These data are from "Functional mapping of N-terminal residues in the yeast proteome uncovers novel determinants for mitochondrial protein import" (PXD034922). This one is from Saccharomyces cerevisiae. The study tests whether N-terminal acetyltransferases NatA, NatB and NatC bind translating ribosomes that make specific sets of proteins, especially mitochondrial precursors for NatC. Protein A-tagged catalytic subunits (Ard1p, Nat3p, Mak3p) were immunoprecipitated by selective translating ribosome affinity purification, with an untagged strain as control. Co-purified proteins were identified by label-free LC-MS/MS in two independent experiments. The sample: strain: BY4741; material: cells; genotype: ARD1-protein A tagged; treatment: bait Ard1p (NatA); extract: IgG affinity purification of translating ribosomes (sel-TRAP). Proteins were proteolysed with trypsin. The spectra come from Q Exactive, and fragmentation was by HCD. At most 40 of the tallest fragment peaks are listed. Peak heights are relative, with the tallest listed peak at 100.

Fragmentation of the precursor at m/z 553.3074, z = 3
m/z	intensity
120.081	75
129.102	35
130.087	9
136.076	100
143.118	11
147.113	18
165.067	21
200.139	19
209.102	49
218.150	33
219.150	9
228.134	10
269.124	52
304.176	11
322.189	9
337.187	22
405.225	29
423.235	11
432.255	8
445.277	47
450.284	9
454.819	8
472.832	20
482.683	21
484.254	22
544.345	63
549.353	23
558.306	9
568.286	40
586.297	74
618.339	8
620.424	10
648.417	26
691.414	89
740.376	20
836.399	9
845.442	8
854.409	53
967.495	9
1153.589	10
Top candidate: HALTYPGNIFVGGIAK
Confidence in the match: 99%
Chemical formula: C78H120N20O20; Theoretical neutral mass: 1656.8988 Da; Share of listed intensity explained: 81%; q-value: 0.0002; From protein: Uncharacterized RNA-binding protein YGR250C (YGR250C, P53316); Location: 189-204; Neutral mass: 1656.900 Da; Order taken from the database: H1-A2, P6-G7, G12-I14
Explained peaks: 120.08 = imm F, 129.10 = y1-H2O, 130.09 = y1-NH3, 136.08 = imm Y, 147.11 = y1, 200.14 = y2-H2O, 209.10 = b2, 218.15 = y2, 228.13 = NI internal, 269.12 = PGN internal, 304.18 = b3-H2O, 322.19 = b3, 405.23 = b4-H2O, 423.24 = b4, 445.28 = y5, 484.25 = b9^2+, 544.35 = y6, 558.31 = a5, 568.29 = b5-H2O, 586.30 = b5, 618.34 = y12^2+, 691.41 = y7, 740.38 = b7, 836.40 = b8-H2O, 854.41 = b8, 967.50 = b9